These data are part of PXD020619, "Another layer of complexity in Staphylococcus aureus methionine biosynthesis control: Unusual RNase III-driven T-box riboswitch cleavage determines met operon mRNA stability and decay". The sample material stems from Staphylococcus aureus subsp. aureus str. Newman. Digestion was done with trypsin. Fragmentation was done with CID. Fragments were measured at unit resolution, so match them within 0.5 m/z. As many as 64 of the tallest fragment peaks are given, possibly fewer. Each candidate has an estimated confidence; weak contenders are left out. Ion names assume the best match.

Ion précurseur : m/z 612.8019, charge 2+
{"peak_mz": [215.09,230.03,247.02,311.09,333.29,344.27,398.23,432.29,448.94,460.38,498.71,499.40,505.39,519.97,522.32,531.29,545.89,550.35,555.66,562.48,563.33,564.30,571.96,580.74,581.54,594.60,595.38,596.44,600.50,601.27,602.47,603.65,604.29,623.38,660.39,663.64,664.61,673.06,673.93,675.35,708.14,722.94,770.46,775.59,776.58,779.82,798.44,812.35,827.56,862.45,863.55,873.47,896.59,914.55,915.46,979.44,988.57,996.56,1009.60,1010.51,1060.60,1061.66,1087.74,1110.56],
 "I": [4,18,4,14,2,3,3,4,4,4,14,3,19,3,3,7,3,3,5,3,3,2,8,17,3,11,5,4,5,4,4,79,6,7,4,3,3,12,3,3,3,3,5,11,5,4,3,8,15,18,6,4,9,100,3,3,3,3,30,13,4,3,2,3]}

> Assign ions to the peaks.
460.38 y4; 623.38 y5 +Y; 770.46 y6 +F; 827.56 y7 +G; 914.55 y8 +S; 531.29 y9^2+ +M(+15.99); 311.09 b2 +YM(+15.99); 398.23 b3 +S; 979.44 b8; 896.59 y8-H2O; 603.65 precursor-H2O^2+; 915.46 y8 isotope

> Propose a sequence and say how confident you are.
YM(+15.99)SGFYTIVK
Estimated confidence: 0.99

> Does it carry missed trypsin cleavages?
Missed cleavages: none.

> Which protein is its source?
Fructose-bisphosphate aldolase (fba, P67477), residues 56 to 65.

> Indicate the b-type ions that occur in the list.
b2, b3 and b8.